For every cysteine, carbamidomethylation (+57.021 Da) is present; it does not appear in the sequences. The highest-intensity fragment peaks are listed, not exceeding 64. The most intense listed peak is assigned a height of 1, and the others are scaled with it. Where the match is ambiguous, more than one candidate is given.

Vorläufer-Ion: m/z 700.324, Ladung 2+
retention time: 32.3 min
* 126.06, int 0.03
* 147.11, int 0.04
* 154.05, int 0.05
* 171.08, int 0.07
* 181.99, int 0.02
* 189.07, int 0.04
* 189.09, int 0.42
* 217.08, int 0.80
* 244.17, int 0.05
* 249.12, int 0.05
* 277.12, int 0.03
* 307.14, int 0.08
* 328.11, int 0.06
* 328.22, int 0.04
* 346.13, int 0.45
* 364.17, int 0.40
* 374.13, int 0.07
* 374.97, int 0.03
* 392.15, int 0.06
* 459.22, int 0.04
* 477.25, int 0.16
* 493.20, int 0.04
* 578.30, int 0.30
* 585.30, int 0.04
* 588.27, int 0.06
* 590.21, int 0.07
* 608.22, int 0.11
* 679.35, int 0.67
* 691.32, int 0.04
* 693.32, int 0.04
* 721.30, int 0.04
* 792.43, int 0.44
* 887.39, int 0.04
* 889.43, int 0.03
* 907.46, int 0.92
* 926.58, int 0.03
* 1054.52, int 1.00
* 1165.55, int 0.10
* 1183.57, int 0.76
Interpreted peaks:
147.11 y1
307.14 y2
364.17 y3
477.25 y4
578.30 y5
679.35 y6
792.43 y7
907.46 y8
1054.52 y9
1183.57 y10
217.08 b2
346.13 b3
493.20 b4
608.22 b5
721.30 b6
1165.55 y10-H2O
328.11 b3-H2O
590.21 b5-H2O
189.09 a2
691.32 p-H2O++
249.12 int. EF-CO
277.12 int. EF
374.13 int. EFD-H2O
392.15 int. EFD
Ranked matches: {"SEEFDLTTIGCK": "99%"}
Chemical formula: C59H94N14O23S; Matched intensity: 92%; Species: Ferrimicrobium acidiphilum; Neutral mass: 1398.633 Da

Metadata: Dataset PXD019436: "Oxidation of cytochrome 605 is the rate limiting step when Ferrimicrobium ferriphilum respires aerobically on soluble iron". The biological source of the sample is Ferrimicrobium acidiphilum DSM 19497. Protease used: trypsin. These are HCD spectra acquired on Orbitrap Fusion.